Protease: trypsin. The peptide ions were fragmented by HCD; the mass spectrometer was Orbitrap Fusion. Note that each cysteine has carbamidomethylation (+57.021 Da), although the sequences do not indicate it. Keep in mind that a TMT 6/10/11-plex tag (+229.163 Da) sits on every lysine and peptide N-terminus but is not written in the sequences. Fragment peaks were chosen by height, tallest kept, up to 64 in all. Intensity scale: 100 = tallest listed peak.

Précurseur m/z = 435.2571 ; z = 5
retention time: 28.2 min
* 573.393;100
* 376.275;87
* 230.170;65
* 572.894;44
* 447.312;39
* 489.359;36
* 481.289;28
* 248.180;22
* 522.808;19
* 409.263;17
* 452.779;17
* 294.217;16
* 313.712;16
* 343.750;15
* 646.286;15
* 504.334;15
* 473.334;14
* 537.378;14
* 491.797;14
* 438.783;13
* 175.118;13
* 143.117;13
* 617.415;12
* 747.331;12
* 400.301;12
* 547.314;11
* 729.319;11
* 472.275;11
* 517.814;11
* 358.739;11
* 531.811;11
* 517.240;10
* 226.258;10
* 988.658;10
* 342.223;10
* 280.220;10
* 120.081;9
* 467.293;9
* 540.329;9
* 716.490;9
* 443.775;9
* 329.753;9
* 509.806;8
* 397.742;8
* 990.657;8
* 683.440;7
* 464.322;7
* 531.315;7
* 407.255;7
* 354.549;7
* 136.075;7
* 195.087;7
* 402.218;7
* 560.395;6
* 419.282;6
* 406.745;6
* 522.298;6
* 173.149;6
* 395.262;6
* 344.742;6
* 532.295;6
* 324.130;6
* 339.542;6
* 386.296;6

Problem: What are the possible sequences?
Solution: KETSGTQGIEGHLK (99%)

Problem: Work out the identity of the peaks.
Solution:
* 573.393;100 n/a
* 376.275;87 y1
* 230.170;65 whole tag
* 572.894;44 n/a
* 447.312;39 n/a
* 489.359;36 y2
* 481.289;28 b5 2+
* 248.180;22 n/a
* 522.808;19 b6-H2O 2+
* 409.263;17 b3 2+
* 452.779;17 b4 2+
* 294.217;16 b1 2+
* 313.712;16 y3 2+
* 343.750;15 n/a
* 646.286;15 n/a
* 504.334;15 n/a
* 473.334;14 n/a
* 537.378;14 n/a
* 491.797;14 y7 2+
* 438.783;13 n/a
* 175.118;13 n/a
* 143.117;13 n/a
* 617.415;12 n/a
* 747.331;12 n/a
* 400.301;12 n/a
* 547.314;11 y8-NH3 2+
* 729.319;11 n/a
* 472.275;11 n/a
* 517.814;11 n/a
* 358.739;11 b2 2+
* 531.811;11 b6 2+
* 517.240;10 n/a
* 226.258;10 n/a
* 988.658;10 n/a
* 342.223;10 y4 2+
* 280.220;10 n/a
* 120.081;9 n/a
* 467.293;9 n/a
* 540.329;9 n/a
* 716.490;9 n/a
* 443.775;9 b4-H2O 2+
* 329.753;9 n/a
* 509.806;8 n/a
* 397.742;8 y5-H2O 2+
* 990.657;8 n/a
* 683.440;7 y4
* 464.322;7 n/a
* 531.315;7 n/a
* 407.255;7 n/a
* 354.549;7 n/a
* 136.075;7 n/a
* 195.087;7 n/a
* 402.218;7 n/a
* 560.395;6 n/a
* 419.282;6 n/a
* 406.745;6 y5 2+
* 522.298;6 n/a
* 173.149;6 n/a
* 395.262;6 n/a
* 344.742;6 n/a
* 532.295;6 n/a
* 324.130;6 internal EGH
* 339.542;6 n/a
* 386.296;6 n/a